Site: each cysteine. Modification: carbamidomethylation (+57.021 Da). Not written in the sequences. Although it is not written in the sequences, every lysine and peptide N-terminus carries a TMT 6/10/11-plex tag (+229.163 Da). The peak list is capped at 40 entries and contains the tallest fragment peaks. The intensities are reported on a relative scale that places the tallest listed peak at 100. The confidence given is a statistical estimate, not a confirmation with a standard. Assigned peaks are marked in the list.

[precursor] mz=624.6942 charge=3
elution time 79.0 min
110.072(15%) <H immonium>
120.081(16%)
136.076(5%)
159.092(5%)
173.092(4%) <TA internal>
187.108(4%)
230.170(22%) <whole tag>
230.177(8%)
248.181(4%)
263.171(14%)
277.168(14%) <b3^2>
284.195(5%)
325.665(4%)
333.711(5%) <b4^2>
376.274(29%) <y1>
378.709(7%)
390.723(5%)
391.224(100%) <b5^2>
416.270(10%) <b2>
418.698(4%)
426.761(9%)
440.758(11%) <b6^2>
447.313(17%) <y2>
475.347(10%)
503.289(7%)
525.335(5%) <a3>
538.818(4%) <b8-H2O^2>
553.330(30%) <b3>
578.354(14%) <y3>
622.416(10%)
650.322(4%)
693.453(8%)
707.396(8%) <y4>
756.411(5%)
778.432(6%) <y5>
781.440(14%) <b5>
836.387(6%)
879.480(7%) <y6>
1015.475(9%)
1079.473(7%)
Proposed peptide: VSHIDVITAEMAK (very high)
PTMs: only the fixed ones; Error: +0.8 ppm; Bonds covered: 11 of 12; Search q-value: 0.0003; Precursor neutral mass: 1871.061 Da; Order not shown by the fragments: V1-S2

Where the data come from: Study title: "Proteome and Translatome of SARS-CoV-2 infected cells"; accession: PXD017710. Sampled organism(s): Homo sapiens. The peptides come from proteins digested with trypsin. Spectra from Q Exactive HF, fragmentation method HCD.